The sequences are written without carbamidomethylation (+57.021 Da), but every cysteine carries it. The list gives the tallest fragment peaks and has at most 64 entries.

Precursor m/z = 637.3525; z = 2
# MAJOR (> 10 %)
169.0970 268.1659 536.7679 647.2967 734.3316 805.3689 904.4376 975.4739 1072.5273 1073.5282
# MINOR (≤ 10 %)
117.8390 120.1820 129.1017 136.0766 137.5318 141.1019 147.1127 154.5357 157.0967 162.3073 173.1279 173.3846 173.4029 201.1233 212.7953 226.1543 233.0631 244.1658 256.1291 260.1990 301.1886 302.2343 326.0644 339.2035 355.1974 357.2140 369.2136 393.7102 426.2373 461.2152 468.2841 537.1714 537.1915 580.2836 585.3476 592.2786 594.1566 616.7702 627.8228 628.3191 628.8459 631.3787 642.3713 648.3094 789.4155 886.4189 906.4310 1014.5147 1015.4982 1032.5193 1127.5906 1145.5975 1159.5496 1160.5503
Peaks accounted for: 147.1127 [y1+], 260.1990 [y2+], 585.3476 [y5+], 642.3713 [y6+], 1032.5193 [y9+], 1145.5975 [y10+], 357.2140 [b3+], 393.7102 [b7++], 1014.5147 [b9+], 1127.5906 [b10+], 129.1017 [y1-H2O+], 1015.4982 [y9-NH3+], 339.2035 [b3-H2O+], 628.8459 [precursor-NH3++]
Best match: KLDQFGPPMIK, 0.90
Formula: C59H96N14O15S
Backbone bonds with an ion: 8 of 10
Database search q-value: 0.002
Measured neutral mass: 1272.690 Da
Residues the ladder does not order: Q4-F5, P8-M9

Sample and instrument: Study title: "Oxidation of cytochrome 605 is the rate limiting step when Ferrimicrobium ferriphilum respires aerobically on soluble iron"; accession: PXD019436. The sample was sourced from Ferrimicrobium acidiphilum DSM 19497. The study asks which respiratory proteins let the acidophilic actinobacterium Ferrimicrobium acidiphilum oxidise extracellular ferrous iron, combining in situ absorbance kinetics on intact cells with genomic and proteomic analysis. For the proteome, a single cell pellet was digested and fractionated offline into 12 fractions, each analysed by LC-MS/MS. Experimental condition: run type: fraction series; strain: DSM 19497; material: cells; fraction: basic reverse phase fraction 11. Enzymatic digestion was performed using trypsin. The measurements used Orbitrap Fusion as the mass spectrometer and HCD for fragmentation.